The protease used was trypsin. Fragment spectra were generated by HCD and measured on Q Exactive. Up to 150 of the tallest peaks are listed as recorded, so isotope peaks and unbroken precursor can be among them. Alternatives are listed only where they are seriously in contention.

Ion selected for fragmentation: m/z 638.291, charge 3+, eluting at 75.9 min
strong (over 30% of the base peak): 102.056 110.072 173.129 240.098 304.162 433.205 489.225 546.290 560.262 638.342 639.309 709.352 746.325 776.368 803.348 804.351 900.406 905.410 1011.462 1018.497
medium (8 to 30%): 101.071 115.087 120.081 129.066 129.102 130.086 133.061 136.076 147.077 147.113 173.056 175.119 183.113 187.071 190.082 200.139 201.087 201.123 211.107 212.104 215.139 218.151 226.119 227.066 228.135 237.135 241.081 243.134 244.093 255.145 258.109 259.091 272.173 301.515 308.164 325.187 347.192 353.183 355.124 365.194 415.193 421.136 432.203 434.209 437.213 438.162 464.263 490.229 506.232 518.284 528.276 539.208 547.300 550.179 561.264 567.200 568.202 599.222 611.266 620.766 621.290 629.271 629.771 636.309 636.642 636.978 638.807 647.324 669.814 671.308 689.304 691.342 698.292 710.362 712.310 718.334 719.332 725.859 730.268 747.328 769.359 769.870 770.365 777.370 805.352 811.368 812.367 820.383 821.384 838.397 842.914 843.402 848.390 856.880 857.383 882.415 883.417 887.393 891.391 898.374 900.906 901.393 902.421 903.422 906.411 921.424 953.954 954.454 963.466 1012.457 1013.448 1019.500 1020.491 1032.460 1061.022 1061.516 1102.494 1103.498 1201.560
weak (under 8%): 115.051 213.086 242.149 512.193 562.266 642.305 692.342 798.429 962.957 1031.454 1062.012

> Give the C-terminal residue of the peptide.
Arginine (R).

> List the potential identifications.
LSDC[Carbamidomethyl]VHVAEVGGEAGC[Carbamidomethyl]PR
Probability: 99%

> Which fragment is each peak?
* 175.119 = y1
* 272.173 = y2
* 432.203 = y3
* 489.225 = y4
* 560.262 = y5
* 689.304 = y6
* 746.325 = y7
* 803.348 = y8
* 902.421 = y9
* 1031.454 = y10
* 1102.494 = y11
* 1201.560 = y12
* 669.814 = y13^2+
* 856.880 = y16^2+
* 201.123 = b2
* 712.310 = b6
* 882.415 = b8
* 1011.462 = b9
* 506.232 = b9^2+
* 255.145 = y2-17
* 1013.448 = y10-18
* 891.391 = y17-18^2+
* 183.113 = b2-18
* 173.129 = a2
* 240.098 = internal GEA-18
* 244.093 = internal GGE
* 258.109 = internal GEA
* 437.213 = internal HVAE
* 512.193 = internal DC[Carbamidomethyl]VH
* 102.056 = Imm-E
* 110.072 = Imm-H
* 490.229 = y4 M+1
* 561.264 = y5 M+1
* 562.266 = y5 M+2
* 747.328 = y7 M+1
* 804.351 = y8 M+1
* 805.352 = y8 M+2
* 857.383 = y16^2+ M+1
* 883.417 = b8 M+1
* 903.422 = y9 M+1
* 1012.457 = b9 M+1
* 1032.460 = y10 M+1
* 1103.498 = y11 M+1

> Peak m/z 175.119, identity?
Ion: y1. m/z: 175.119. Corresponds to the last residue (R), charge 1+.